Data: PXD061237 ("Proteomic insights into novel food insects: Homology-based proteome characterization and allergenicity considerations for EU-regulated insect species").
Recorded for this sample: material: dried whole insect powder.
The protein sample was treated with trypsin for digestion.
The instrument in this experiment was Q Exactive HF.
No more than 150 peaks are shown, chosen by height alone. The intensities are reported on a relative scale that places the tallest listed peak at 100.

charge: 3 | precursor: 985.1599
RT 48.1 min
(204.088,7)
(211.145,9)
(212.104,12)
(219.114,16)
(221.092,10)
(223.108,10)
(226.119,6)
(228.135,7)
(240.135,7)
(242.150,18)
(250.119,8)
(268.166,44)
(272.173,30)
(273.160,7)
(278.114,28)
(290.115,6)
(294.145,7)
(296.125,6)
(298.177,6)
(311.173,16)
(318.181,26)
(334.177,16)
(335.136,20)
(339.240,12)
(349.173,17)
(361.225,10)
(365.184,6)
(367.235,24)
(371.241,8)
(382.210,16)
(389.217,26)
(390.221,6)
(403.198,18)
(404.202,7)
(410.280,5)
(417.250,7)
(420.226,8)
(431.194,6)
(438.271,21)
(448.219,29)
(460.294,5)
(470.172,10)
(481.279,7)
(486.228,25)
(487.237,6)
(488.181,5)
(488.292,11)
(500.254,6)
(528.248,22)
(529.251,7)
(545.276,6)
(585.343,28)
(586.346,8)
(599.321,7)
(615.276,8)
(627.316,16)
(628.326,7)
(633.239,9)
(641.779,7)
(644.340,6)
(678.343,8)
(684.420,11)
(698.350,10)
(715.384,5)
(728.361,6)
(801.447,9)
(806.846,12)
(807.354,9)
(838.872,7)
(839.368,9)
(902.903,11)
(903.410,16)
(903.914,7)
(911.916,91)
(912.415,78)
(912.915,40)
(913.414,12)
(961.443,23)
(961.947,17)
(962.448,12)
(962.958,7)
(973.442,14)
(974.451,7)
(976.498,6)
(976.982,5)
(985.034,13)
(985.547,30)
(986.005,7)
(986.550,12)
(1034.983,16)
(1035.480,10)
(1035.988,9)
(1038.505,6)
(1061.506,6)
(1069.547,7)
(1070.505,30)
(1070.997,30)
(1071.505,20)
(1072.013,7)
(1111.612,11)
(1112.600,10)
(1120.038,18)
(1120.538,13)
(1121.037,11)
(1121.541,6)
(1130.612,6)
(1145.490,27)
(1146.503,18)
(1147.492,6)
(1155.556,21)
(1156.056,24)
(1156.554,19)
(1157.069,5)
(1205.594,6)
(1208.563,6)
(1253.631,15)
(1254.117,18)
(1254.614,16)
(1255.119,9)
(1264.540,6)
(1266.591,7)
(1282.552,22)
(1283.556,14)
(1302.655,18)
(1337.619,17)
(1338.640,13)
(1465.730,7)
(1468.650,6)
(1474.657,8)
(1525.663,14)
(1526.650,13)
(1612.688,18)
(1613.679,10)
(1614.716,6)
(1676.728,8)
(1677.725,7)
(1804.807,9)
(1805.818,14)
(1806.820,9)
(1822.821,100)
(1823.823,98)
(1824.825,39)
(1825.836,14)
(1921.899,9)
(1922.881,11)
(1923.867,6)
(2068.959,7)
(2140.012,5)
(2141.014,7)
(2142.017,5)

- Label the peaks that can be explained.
  y3 349.173 | y4 486.228 | y5 615.276 | y6 728.361 | y8 973.442 | y10 1145.490 | y11 1282.552 | y11++ 641.779 | y13 1525.663 | y14 1612.688 | y14++ 806.846 | y16 1822.821 | y16++ 911.916 | y17 1921.899 | y17++ 961.443 | y18 2068.959 | y18++ 1034.983 | y19 2140.012 | y19++ 1070.505 | y20++ 1120.038 | y21++ 1155.556 | b3 334.177 | b4 448.219 | b5 545.276 | b6 644.340 | b7 715.384 | y11-H2O 1264.540 | y16-H2O 1804.807 | y16-H2O++ 902.903 | y16-NH3++ 903.410 | y19-H2O++ 1061.506 | b4-NH3 431.194 | b5-NH3 528.248 | b6-NH3 627.316 | b7-NH3 698.350 | a4 420.226 | int PI 211.145 | int NP 212.104 | int AF 219.114 | int GY 221.092 | int AVA 242.150 | int YN-CO 250.119 | int PVA 268.166 | int YN 278.114 | int PIS 298.177 | int NPV 311.173 | int VAF 318.181 | int GYN 335.136 | int PVAV 367.235 | int NPVA 382.210 | int AVAF 389.217 | int VAFV 417.250 | int PVAVA 438.271 | int PVAVAF 585.343 | int PISGWH 678.343 | int AVAF M+1 390.221 | b5-NH3 M+1 529.251 | int PVAVAF M+1 586.346 | y14++ M+1 807.354 | y16-NH3++ M+1 903.914 | y16++ M+1 912.415 | y16++ M+2 912.915 | y16++ M+3 913.414 | y17++ M+1 961.947 | y17++ M+2 962.448 | y17++ M+3 962.958 | y8 M+1 974.451 | y18++ M+1 1035.480 | y18++ M+2 1035.988 | y20++ M+1 1120.538 | y20++ M+2 1121.037 | y20++ M+3 1121.541 | y10 M+1 1146.503 | y21++ M+1 1156.056 | y21++ M+2 1156.554 | y11 M+1 1283.556 | y14 M+1 1613.679 | y16-H2O M+1 1805.818 | y16-H2O M+2 1806.820 | y16 M+1 1823.823 | y16 M+2 1824.825 | y16 M+3 1825.836 | y19 M+1 2141.014 | y19 M+2 2142.017

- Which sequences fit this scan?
  - IGYNPVAVAFVPISGWHGDNMLEHSDK (99%)

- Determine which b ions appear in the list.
  b3, b4, b5, b6 and b7.

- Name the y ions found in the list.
  y3, y4, y5, y6, y8, y10, y11, y13, y14, y16, y17, y18, y19, y20 and y21.

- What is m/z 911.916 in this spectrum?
  The peak at m/z 911.916 comes from y16++, that is, the last 16 residues (PISGWHGDNMLEHSDK), charge 2+.

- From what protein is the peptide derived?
  Elongation factor 1-alpha (EF1alpha, E0D8P8, Locusta migratoria), residues 181 to 207 (other genes whose proteins hold it: 1).